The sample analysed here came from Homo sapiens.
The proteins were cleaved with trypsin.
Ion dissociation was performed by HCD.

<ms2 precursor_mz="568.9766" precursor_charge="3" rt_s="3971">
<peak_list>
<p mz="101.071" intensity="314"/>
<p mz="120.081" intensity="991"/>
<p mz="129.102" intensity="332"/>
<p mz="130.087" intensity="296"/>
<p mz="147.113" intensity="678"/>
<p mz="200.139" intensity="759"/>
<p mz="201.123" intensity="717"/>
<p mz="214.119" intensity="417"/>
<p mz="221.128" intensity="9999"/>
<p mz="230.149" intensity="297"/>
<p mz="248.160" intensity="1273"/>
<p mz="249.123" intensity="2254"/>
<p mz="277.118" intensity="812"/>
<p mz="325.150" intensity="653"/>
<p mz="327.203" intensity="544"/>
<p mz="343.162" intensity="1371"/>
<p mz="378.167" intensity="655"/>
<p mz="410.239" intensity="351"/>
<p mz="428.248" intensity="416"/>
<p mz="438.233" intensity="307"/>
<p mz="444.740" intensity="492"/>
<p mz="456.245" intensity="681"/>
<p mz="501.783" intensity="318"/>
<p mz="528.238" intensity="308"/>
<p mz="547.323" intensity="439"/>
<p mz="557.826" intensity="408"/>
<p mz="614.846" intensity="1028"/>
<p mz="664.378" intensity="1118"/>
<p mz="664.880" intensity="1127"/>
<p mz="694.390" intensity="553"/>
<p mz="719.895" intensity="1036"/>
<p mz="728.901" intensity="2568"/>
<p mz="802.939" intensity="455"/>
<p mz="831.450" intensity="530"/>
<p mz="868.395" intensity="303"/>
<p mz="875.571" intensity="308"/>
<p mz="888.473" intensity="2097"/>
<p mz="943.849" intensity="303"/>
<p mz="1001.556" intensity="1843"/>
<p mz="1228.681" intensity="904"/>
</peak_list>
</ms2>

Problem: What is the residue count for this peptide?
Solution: Peptide length = 14 residues.

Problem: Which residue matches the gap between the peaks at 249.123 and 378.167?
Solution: A gap of 129.044 fits glutamate (E), residue mass 129.043.

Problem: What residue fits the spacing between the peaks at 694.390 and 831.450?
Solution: Observed difference: 137.060. Matching residue: histidine (H). Residue mass: 137.059.

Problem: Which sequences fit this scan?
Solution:
1. TFEVNILGHFWITK | 0.99

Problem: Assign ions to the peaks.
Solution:
- 221.128: a(2)
- 728.901: y(12)²⁺
- 249.123: b(2)
- 888.473: y(7)
- 1001.556: y(8)
- 343.162: internal-EVN
- 248.160: y(2)
- 664.880: y(11)²⁺ M+1
- 664.378: y(11)²⁺
- 719.895: y(12)-H2O²⁺
- 614.846: y(10)²⁺
- 120.081: imm(F)
- 1228.681: y(10)
- 277.118: internal-FE
- 456.245: internal-EVNI
- 147.113: y(1)
- 378.167: b(3)
- 325.150: internal-EVN-H2O
- 694.390: y(5)
- 327.203: internal-VNI
- 831.450: y(6)
- 444.740: y(7)²⁺
- 547.323: y(4)
- 214.119: internal-VN
- 557.826: y(9)²⁺
- 129.102: y(1)-H2O
- 528.238: internal-GHFW
- 230.149: y(2)-H2O
- 130.087: y(1)-NH3

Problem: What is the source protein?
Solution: 17-beta-hydroxysteroid dehydrogenase 13 (HSD17B13, Q7Z5P4), residues 140 to 153.